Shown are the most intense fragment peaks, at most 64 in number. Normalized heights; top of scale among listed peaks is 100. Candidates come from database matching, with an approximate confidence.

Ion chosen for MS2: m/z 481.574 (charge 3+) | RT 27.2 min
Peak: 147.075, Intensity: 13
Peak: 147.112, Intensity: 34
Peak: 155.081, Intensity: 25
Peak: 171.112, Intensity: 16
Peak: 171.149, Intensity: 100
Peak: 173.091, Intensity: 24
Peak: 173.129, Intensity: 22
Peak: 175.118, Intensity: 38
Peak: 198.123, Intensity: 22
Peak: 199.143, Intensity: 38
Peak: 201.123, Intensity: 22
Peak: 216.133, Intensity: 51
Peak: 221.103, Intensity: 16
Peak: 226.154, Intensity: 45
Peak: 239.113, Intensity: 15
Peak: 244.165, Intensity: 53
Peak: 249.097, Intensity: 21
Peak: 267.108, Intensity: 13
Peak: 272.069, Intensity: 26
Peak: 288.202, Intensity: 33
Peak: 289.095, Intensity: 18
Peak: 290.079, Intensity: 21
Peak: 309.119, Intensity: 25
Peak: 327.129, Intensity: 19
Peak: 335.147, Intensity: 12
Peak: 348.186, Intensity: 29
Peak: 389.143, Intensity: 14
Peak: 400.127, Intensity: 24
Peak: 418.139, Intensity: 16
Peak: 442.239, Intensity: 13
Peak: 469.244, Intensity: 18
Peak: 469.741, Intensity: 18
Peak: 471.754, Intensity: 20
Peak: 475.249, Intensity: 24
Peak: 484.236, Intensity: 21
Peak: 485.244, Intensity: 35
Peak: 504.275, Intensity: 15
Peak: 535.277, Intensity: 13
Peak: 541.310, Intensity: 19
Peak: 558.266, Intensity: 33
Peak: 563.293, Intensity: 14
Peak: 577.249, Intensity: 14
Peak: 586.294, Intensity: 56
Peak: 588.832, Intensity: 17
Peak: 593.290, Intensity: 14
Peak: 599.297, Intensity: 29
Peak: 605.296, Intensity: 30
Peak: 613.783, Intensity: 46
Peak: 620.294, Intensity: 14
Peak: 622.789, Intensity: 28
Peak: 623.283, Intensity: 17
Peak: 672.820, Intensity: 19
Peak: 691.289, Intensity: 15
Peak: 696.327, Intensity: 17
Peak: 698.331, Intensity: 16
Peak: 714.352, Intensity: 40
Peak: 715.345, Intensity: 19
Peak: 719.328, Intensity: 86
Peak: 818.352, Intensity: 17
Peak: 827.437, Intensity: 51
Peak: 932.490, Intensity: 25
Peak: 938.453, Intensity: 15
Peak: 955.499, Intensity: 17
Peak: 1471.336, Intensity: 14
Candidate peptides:
#1 VVEC[+57.0215]QLQTHNSK 99%
Modifications: carbamidomethylation on C4; Elemental formula: C59H99N19O21S; Calculated monoisotopic mass: 1441.6984 Da; Intensity explained: 41%; Bonds covered: 10 of 11; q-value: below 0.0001; Source protein: Serine/threonine-protein kinase WNK4 (WNK4, Q96J92); Position in protein: 688-699; Neutral mass: 1441.700 Da
Matched peaks:
mz,ion
147.11,y1
171.15,a2
199.14,b2
216.13,y2-H2O
348.19,y3
400.13,int EC[+57.0215]Q-H2O
418.14,int EC[+57.0215]Q
469.24,y8-H2O^2+
469.74,y8-NH3^2+
485.24,y4
558.27,y9^2+
586.29,y5
605.30,b10^2+
613.78,y10-H2O^2+
622.79,y10^2+
714.35,y6
827.44,y7
938.45,y8-NH3
955.50,y8

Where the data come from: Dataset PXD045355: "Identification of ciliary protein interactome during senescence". Biological source: Homo sapiens. The digesting enzyme was trypsin. MS used: Q Exactive.